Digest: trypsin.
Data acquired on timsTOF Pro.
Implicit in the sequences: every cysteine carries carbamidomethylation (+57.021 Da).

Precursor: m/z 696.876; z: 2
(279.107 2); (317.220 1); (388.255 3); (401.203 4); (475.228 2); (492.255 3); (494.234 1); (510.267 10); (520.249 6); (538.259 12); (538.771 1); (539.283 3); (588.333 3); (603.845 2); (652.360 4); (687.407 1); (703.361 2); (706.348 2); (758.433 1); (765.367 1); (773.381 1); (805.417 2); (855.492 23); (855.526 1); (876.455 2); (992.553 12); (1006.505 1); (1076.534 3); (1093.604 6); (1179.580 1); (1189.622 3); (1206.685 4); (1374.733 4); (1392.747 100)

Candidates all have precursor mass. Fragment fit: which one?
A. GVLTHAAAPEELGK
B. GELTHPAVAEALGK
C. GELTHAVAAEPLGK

B, that is, GELTHPAVAEALGK.

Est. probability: 99%
Fragment annotation: y(3) (317.220), y(4) (388.255), b(4) (401.203), a(5) (510.267), b(5)-H2O (520.249), b(5) (538.259), b(11)++ (538.771), internal PAVAEA (539.283), y(6) (588.333), y(12)++ (603.845), y(7) (687.407), b(7) (706.348), y(8) (758.433), b(8) (805.417), y(9) (855.492), b(9) (876.455), y(10) (992.553), b(11) (1076.534), y(11) (1093.604), b(12) (1189.622), y(12) (1206.685), precursor (1392.747)